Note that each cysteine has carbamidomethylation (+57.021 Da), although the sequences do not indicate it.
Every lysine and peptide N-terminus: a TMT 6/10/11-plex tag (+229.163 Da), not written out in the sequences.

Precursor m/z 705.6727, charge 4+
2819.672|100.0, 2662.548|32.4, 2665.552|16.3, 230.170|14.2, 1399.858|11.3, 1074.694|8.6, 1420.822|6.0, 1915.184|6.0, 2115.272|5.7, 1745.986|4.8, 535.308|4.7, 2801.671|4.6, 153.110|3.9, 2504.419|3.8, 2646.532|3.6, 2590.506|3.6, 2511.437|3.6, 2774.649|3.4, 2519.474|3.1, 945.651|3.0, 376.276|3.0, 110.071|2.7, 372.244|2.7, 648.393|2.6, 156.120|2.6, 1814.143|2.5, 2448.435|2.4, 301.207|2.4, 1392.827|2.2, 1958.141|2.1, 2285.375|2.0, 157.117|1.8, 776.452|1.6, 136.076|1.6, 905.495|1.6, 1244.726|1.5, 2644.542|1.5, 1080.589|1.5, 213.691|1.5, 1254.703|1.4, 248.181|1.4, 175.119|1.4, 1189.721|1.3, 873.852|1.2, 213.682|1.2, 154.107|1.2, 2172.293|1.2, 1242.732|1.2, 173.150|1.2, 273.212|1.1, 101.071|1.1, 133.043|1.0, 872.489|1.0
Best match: ASFLQTVQKFAEHSVRKR
Confidence: 90%
Modifications: only the fixed ones
Elemental formula: C119[13C]12H214N33[15N]3O32
Intensity explained: 46%
Bonds covered: 5 of 17
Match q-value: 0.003
Protein match: Evolutionarily conserved signaling intermediate in Toll pathway, mitochondrial (ECSIT, Q9BQ95)
Species: Homo sapiens
Precursor neutral mass: 2818.662 Da
Order taken from the database: S2-F3, T6-K17
Annotation: {"175.119": "y1 +R", "2172.293": "y14", "2285.375": "y15 +L", "2519.474": "y17 +SF", "301.207": "b1 +A", "535.308": "b3 +SF", "648.393": "b4 +L", "776.452": "b5 +Q", "273.212": "a1", "2819.672": "precursor", "101.071": "imm. Q", "110.071": "imm. H", "230.170": "intact tag"}

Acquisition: In terms of species, the sample is from Homo sapiens. Sample details: material: esophageal biopsy; multiplexed: Barrett's esophagus, paired adjacent normal and non-Barrett's control biopsies. Digestion protease: trypsin. Tandem mass spectra were obtained on Q Exactive HF-X. Fragment m/z values are singly charged equivalents where a charge could be assigned, and as recorded otherwise.